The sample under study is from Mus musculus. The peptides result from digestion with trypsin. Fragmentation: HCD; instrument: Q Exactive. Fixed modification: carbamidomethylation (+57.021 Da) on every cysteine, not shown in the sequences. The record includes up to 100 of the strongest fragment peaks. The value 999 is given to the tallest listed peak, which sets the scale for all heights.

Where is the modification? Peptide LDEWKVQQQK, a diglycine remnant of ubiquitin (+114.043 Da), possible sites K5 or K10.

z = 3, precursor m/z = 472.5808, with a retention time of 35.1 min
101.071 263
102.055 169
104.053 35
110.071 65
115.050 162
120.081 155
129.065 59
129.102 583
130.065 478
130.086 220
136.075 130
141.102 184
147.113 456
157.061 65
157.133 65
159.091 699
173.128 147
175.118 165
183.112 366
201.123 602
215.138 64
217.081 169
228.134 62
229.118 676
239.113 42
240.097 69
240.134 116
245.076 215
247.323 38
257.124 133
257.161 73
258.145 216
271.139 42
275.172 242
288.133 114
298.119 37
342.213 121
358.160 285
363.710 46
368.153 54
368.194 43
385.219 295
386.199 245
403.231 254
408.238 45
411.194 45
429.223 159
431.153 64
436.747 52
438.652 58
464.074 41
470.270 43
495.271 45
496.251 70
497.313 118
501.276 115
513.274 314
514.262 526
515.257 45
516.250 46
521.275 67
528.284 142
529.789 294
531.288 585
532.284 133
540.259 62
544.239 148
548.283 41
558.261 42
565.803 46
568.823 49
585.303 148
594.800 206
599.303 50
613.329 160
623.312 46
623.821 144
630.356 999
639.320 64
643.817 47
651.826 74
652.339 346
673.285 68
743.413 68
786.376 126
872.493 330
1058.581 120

Looking at y1 at 147.113, y4 at 531.288 and y5 at 630.356, the match is with K5, not with K10. The modified residue is K5: LDEWK[+114.0429]VQQQK.

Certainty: very high, 99%
Ions assigned: Q immonium = 101.07; E immonium = 102.06; y1-H2O = 129.10; y1-NH3 = 130.09; y1 = 147.11; W immonium = 159.09; a2 = 201.12; int DE-CO = 217.08; int VQ = 228.13; b2 = 229.12; int DE = 245.08; int QQ = 257.12; y2-H2O = 257.16; y2-NH3 = 258.15; y2 = 275.17; int K[+114.0429]V = 342.21; b3 = 358.16; y3-H2O = 385.22; y3-NH3 = 386.20; y3 = 403.23; int WK[+114.0429] = 429.22; int DEW = 431.15; y6++ = 436.75; int K[+114.0429]VQ = 470.27; y4-H2O = 513.27; y4-NH3 = 514.26; y7-NH3++ = 521.28; y7++ = 529.79; y4 = 531.29; b4 = 544.24; y8-H2O++ = 585.30; y5-NH3 = 613.33; y5 = 630.36; y9++ = 651.83; b5 = 786.38; y6 = 872.49; y7 = 1058.58